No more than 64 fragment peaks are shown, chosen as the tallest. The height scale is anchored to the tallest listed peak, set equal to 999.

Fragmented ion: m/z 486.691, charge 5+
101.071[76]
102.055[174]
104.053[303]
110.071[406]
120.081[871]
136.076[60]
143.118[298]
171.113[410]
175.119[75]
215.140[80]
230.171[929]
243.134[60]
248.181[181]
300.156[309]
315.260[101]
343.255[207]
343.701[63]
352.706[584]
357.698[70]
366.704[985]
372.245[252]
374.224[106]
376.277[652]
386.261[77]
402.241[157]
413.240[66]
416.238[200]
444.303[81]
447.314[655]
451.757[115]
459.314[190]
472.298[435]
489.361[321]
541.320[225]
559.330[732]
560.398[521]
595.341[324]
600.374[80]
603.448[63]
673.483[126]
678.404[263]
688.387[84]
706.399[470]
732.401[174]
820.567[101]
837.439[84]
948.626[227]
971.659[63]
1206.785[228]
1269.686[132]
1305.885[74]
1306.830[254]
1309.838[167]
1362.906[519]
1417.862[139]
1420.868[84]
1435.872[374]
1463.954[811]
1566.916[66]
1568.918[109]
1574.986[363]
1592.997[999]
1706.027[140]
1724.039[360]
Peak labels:
1592.997 y9
230.171 tag ion
120.081 F immonium
1463.954 y8
559.330 b3
376.277 y1
1362.906 y7
706.399 b4
472.298 b2
1574.986 y9-H2O
1724.039 y10
104.053 M immonium
678.404 a4
948.626 y5
541.320 b3-H2O
343.255 b1
732.401 b9-H2O(2+)
102.055 E immonium
1706.027 y10-H2O
820.567 y3
315.260 a1
688.387 b4-H2O
837.439 b5
444.303 a2
1305.885 y6
Candidates, best first:
#1 (+229.16)-LESFMETGK(+229.16)GASK(+229.16)K(+229.16) | firm, 99%
Monoisotopic mass: 2428.4171 Da
Matched intensity: 52%
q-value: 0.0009
Species: Homo sapiens
Stretches of unproven order: G10-A11, S12-K13

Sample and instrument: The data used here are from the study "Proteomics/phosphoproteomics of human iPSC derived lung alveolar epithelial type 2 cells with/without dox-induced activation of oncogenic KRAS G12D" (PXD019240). The specimen is from Homo sapiens. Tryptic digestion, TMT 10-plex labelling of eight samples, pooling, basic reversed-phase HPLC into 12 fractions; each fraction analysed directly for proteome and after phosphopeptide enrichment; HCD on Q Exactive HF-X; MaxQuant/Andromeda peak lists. Sample conditions: strain: iPSC line with NKX2-1 GFP and SFTPC tdTomato reporters; material: iPSC-derived alveolar epithelial type 2 cells; genotype: doxycycline-inducible KRAS G12D in AAVS1; extract: whole proteome; tmt mix: doxycycline vs vehicle. enzyme=trypsin. Measured on Q Exactive HF-X. Note that fragments of known charge are reported as if singly charged.